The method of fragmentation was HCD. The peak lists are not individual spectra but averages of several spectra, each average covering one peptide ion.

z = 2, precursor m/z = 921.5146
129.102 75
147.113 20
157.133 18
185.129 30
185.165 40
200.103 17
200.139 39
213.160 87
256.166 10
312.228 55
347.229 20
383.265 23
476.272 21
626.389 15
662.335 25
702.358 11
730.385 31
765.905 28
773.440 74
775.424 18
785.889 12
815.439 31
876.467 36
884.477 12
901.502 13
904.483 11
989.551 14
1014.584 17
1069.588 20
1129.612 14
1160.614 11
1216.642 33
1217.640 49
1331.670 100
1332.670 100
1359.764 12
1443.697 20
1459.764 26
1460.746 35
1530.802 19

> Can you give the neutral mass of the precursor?
Neutral mass: 1841.015 Da; formula: (m/z − 1.00728) × 2.

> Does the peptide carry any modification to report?
Yes, the peptide bears deamidation on N6.

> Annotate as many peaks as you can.
- 147.11: y1 +K
- 347.23: y3 +SL
- 476.27: y4 +E
- 773.44: y7 +PTV
- 901.50: y8 +Q
- 1014.58: y9 +I
- 1129.61: y10 +D
- 1216.64: y11 +S
- 1331.67: y12 +N[+0.9840]
- 1459.76: y13 +K
- 730.39: y13^2+
- 1530.80: y14 +A
- 765.91: y14^2+
- 815.44: y15^2+ +V
- 213.16: b2 +LV
- 312.23: b3 +V
- 383.27: b4 +A
- 626.39: b6 +KN[+0.9840]
- 1069.59: b10
- 129.10: y1-18
- 884.48: y8-17
- 185.17: a2
- 200.14: int(AK)
- 1217.64: y11 isotope
- 1332.67: y12 isotope
- 1460.75: y13 isotope

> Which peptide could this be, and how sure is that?
* LVVAKN[+0.9840]SDIQPTVESLK (99%)

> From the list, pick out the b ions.
b2, b3, b4, b6 and b10.